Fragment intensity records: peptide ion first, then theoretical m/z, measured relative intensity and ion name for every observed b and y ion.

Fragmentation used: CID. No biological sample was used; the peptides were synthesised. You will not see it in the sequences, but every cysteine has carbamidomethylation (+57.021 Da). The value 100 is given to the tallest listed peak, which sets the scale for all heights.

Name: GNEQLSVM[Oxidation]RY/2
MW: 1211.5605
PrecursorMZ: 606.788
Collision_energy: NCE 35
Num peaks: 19
301.114 7 b3
338.182 20 y2
392.705 1 y6^2
429.173 7 b4
456.734 4 y7^2
485.218 43 y3
516.251 27 b9^2
521.255 12 y8^2
542.257 30 b5
578.277 2 y9^2
584.286 36 y4
629.289 6 b6
671.318 100 y5
728.357 8 b7
784.402 38 y6
875.393 6 b8
912.461 16 y7
1031.494 2 b9
1041.503 3 y8

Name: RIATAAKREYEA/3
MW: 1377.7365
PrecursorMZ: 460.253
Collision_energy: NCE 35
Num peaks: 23
135.600 7 b2^2
219.098 2 y2
270.192 4 b2
292.679 14 b6^2
334.156 2 y5^2
341.230 11 b3
382.161 9 y3
398.203 20 y6^2
433.722 23 y7^2
434.777 21 b8^2
442.277 43 b4
469.241 7 y8^2
499.299 54 b9^2
511.203 2 y4
513.314 64 b5
555.283 30 y10^2
580.830 91 b10^2
584.352 34 b6
611.825 4 y11^2
645.352 100 b11^2
667.305 20 y5
795.400 11 y6
866.437 7 y7

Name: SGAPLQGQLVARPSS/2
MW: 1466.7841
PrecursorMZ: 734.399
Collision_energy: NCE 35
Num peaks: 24
290.135 18 y3
426.235 3 b5
429.246 1 y8^2
446.236 23 y4
517.273 32 y5
554.293 7 b6
589.836 13 b12^2
611.315 3 b7
616.341 16 y6
626.854 100 y12^2
638.362 3 b13^2
662.373 6 y13^2
681.878 12 b14^2
690.883 2 y14^2
729.425 2 y7
852.457 9 b9
857.484 3 y8
914.505 23 y9
951.526 21 b10
1022.563 18 b11
1042.564 10 y10
1155.648 1 y11
1178.664 46 b12
1252.701 2 y12

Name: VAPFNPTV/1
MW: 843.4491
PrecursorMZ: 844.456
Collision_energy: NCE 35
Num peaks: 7
316.187 4 y3
430.230 6 y4
529.277 19 b5
626.330 2 b6
674.351 100 y6
727.377 5 b7
745.388 2 y7

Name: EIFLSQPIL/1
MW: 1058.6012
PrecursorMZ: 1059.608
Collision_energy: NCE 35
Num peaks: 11
342.239 8 y3
390.202 12 b3
470.297 9 y4
503.286 17 b4
557.329 6 y5
590.318 12 b5
670.413 5 y6
718.377 100 b6
815.430 8 b7
817.482 24 y7
928.514 34 b8

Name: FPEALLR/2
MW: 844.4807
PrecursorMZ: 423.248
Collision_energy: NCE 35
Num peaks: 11
175.119 4 y1
245.128 9 b2
288.203 4 y2
349.713 100 y6^2
374.171 5 b3
401.287 7 y3
445.208 1 b4
472.324 11 y4
558.292 1 b5
601.367 29 y5
698.420 10 y6

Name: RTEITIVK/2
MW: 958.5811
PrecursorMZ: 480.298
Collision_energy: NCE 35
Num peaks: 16
147.113 14 y1
246.181 23 y2
258.156 2 b2
301.169 3 b5^2
357.711 1 b6^2
359.265 5 y3
387.199 10 b3
407.245 1 b7^2
460.313 4 y4
500.283 6 b4
573.397 8 y5
601.330 26 b5
702.440 1 y6
714.414 100 b6
803.487 4 y7
813.483 93 b7

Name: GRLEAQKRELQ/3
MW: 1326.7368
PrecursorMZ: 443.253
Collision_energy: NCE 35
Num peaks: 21
147.076 15 y1
214.130 3 b2
260.160 7 y2
264.150 4 b5^2
327.214 5 b3
328.180 7 b6^2
337.203 5 y5^2
389.203 9 y3
392.227 5 b7^2
436.751 19 y7^2
456.257 28 b4
470.278 9 b8^2
501.272 4 y8^2
527.294 21 b5
534.799 28 b9^2
545.304 17 y4
557.814 11 y9^2
591.341 100 b10^2
635.865 1 y10^2
655.352 12 b6
673.399 12 y5

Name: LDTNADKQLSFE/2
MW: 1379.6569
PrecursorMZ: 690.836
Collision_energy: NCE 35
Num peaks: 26
229.118 2 b2
295.129 52 y2
330.166 5 b3
382.161 25 y3
443.717 1 b8^2
444.209 4 b4
495.245 15 y4
500.259 2 b9^2
515.246 14 b5
526.256 5 y9^2
543.775 14 b10^2
576.780 19 y10^2
617.309 49 b11^2
623.304 8 y5
630.273 18 b6
751.398 15 y6
758.368 8 b7
866.425 35 y7
886.427 26 b8
937.463 17 y8
999.511 100 b9
1051.505 13 y9
1086.543 94 b10
1152.553 6 y10
1233.611 11 b11
1267.580 1 y11

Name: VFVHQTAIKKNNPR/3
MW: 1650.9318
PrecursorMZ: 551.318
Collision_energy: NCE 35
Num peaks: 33
175.119 4 y1
247.144 23 b2
272.172 4 y2
306.169 3 b5^2
314.680 8 y5^2
346.213 3 b3
378.727 9 y6^2
386.215 4 y3
435.269 4 y7^2
470.788 5 y8^2
483.271 8 b4
500.258 25 y4
512.801 10 b9^2
521.312 14 y9^2
576.848 30 b10^2
585.341 27 y10^2
611.330 4 b5
628.353 26 y5
633.870 2 b11^2
653.871 89 y11^2
690.891 3 b12^2
703.405 100 y12^2
712.378 2 b6
739.417 2 b13^2
756.448 10 y6
776.939 27 y13^2
783.415 5 b7
869.532 3 y7
896.499 10 b8
940.569 2 y8
1024.594 2 b9
1041.616 4 y9
1169.675 2 y10